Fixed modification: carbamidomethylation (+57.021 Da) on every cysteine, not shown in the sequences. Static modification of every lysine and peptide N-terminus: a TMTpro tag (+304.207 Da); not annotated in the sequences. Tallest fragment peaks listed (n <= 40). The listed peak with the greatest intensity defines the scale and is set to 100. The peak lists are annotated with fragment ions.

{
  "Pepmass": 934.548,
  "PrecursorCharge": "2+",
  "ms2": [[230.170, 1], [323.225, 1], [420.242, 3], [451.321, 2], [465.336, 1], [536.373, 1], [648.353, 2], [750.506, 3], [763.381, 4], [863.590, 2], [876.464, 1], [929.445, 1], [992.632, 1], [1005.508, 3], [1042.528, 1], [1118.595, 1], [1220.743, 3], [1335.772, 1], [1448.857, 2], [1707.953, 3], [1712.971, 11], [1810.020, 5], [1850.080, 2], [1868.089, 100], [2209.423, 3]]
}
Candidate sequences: unidentified

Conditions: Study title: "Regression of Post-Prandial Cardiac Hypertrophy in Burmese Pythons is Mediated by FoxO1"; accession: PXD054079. Origin (species): Python bivittatus. Experimental condition: material: heart ventricle tissue; mixed: pooled feeding timepoints (TMT multiplex). The enzyme used for digestion was trypsin. Spectrometer: Q Exactive HF-X. Fragment m/z values are singly charged equivalents where a charge could be assigned, and as recorded otherwise.